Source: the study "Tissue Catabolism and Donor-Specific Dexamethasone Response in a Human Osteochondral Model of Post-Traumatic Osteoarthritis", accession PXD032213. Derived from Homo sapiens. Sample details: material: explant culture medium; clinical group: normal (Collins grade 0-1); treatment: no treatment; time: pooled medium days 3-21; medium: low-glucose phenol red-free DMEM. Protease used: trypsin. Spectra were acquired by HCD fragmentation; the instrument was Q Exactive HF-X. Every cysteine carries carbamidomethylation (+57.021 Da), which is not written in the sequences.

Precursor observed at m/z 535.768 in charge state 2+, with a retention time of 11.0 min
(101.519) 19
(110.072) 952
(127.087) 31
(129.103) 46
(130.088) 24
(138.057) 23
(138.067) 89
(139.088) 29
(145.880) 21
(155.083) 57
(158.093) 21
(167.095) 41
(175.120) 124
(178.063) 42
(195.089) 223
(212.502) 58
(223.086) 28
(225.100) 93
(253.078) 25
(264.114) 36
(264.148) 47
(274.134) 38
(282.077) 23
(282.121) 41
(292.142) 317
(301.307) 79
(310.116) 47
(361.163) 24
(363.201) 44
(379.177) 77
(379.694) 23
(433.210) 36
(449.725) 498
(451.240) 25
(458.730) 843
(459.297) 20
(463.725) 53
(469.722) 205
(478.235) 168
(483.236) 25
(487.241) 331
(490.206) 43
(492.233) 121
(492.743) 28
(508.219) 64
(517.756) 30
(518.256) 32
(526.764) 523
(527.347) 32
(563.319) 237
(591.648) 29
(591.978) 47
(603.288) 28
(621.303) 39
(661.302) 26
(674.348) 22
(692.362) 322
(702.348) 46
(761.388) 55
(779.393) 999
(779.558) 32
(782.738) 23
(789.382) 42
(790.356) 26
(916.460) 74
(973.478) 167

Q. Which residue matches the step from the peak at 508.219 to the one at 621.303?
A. The residue mass of leucine or isoleucine (L/I) is 113.084, which matches the gap of 113.084.

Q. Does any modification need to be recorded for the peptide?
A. None.

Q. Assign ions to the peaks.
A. y1 +R = 175.120, y3 +ST = 363.201, y5 +IS = 563.319, y6 +E = 692.362, y7 +S = 779.393, y8 +H = 916.460, y8^2 = 458.730, y9 +G = 973.478, y9^2 = 487.241, b2 +PG = 155.083, b3 +H = 292.142, b4 +S = 379.177, b5 +E = 508.219, b6 +I = 621.303, y1-NH3 = 158.093, y4-NH3 = 433.210, y6-H2O = 674.348, y7-H2O = 761.388, y8-H2O^2 = 449.725, y9-H2O^2 = 478.235, b3-H2O = 274.134, b4-H2O = 361.163, b5-H2O = 490.206, b6-H2O = 603.288, a2 = 127.087, a3 = 264.148, prec-H2O^2 = 526.764, int. GH-CO = 167.095, int. GH = 195.089, int. HS = 225.100, int. GHS-H2O = 264.114, int. GHS = 282.121, immonium H = 110.072

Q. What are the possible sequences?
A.
1. PGHSEISSTR: firm, 99%

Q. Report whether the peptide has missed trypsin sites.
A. None were missed.

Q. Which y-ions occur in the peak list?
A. y1, y3, y5, y6, y7, y8 and y9.

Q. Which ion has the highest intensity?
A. What appears at m/z 779.393 is y7, namely the last 7 residues (SEISSTR), charge 1+.

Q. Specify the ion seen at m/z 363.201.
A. That peak, m/z 363.201, is y3: the last 3 residues (STR), charge 1+.